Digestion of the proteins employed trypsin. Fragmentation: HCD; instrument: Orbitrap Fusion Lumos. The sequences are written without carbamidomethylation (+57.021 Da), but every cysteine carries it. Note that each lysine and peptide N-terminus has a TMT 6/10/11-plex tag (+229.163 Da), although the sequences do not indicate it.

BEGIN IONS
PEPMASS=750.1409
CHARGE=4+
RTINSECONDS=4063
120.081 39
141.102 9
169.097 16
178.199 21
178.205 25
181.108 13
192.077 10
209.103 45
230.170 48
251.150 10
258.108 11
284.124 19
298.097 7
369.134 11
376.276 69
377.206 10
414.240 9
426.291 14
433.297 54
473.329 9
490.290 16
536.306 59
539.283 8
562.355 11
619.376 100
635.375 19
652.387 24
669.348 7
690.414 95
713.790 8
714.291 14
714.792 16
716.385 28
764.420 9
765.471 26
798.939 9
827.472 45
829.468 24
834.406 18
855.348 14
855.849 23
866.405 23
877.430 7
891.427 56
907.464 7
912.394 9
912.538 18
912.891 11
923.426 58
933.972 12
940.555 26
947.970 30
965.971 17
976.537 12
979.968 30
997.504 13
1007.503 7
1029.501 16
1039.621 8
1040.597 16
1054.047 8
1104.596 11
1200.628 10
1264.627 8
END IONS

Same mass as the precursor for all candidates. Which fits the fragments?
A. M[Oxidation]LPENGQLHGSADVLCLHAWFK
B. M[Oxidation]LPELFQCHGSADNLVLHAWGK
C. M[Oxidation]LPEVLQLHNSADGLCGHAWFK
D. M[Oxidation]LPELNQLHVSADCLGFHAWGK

M[Oxidation]LPELFQCHGSADNLVLHAWGK, candidate B.

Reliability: near certain, 99%
Interpreted peaks: immonium F at 120.081, internal HA-CO at 181.108, internal HA at 209.103, tag ion at 230.170, internal LH at 251.150, internal CH at 298.097, y1 at 376.276, b1 at 377.206, y5²⁺ at 414.240, b2-CH4SO at 426.291, y2 at 433.297, b2 at 490.290, y3 at 619.376, b4-CH4SO at 652.387, y4 at 690.414, b4 at 716.385, b5-CH4SO at 765.471, y13²⁺ at 798.939, y5 at 827.472, b5 at 829.468, b13²⁺ at 866.405, b6-CH4SO at 912.538, b14²⁺ at 923.426, y6 at 940.555, b6 at 976.537, b15²⁺ at 979.968, b16²⁺ at 1029.501, y7 at 1039.621, b7-CH4SO at 1040.597, b7 at 1104.596, b8-CH4SO at 1200.628, b8 at 1264.627